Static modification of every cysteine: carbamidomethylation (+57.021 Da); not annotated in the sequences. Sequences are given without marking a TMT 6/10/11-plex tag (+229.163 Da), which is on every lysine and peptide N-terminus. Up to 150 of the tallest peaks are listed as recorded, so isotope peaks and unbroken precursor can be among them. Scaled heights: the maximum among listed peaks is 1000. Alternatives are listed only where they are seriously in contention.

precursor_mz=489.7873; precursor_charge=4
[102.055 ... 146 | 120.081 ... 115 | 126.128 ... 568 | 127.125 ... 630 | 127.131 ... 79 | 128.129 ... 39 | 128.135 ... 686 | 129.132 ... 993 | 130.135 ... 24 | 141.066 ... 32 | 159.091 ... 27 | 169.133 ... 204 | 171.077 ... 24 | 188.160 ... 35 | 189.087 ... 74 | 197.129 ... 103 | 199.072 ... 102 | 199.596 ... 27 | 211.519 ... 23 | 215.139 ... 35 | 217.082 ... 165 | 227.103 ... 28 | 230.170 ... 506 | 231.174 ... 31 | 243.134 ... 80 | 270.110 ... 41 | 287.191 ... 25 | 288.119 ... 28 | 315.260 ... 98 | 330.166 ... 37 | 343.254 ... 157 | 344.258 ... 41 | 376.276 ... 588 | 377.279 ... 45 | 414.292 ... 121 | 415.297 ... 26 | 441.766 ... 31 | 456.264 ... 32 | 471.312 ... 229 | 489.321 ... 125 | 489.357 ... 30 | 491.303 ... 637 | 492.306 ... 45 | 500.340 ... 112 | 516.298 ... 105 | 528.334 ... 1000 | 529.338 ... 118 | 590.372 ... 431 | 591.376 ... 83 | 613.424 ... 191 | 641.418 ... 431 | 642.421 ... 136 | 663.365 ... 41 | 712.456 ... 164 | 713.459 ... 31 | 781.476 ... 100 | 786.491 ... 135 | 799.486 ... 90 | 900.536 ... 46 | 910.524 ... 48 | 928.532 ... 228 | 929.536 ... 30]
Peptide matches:
1. IAGGLASELEPVVDK: confident
Mass error: -7.3 ppm; Matched intensity: 87%; Backbone bonds with an ion: 11 of 14; Protein: Apolipoprotein A-II (apoa2, B3DFP9); Protein positions: 87-101; Measured neutral mass: 1955.120 Da; Residues the ladder does not order: L9-E10, P11-V12, V13-D14
Fragment annotation: 528.334 = b4, 129.132 = reporter ion, 128.135 = reporter ion, 127.125 = reporter ion, 376.276 = y1, 126.128 = reporter ion, 230.170 = tag ion, 590.372 = y3, 641.418 = b5, 471.312 = b3, 928.532 = b8, 169.133 = internal PV-CO, 613.424 = a5, 217.082 = internal SE, 712.456 = b6, 343.254 = b1, 102.055 = immonium E, 642.421 = b5+i, 786.491 = y5, 414.292 = b2, 529.338 = b4+i, 500.340 = a4, 197.129 = internal PV, 199.072 = internal SE-H2O, 781.476 = b7-H2O, 315.260 = a1, 799.486 = b7, 591.376 = y3+i, 243.134 = internal EL, 127.131 = reporter ion, 189.087 = internal SE-CO, 910.524 = b8-H2O, 900.536 = a8, 377.279 = y1+i, 344.258 = b1+i, 270.110 = internal ASE-H2O, 128.129 = reporter ion, 330.166 = internal SEL, 215.139 = internal EL-CO, 713.459 = b6+i, 231.174 = tag ion+i, 929.536 = b8+i, 288.119 = internal ASE, 227.103 = internal EP, 415.297 = b2+i, 130.135 = reporter ion

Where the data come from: Sample source (organism): Danio rerio. Sample details: material: testis; time: 21 days exposure. Proteins were cut into peptides with trypsin. Acquisition was done on Q Exactive.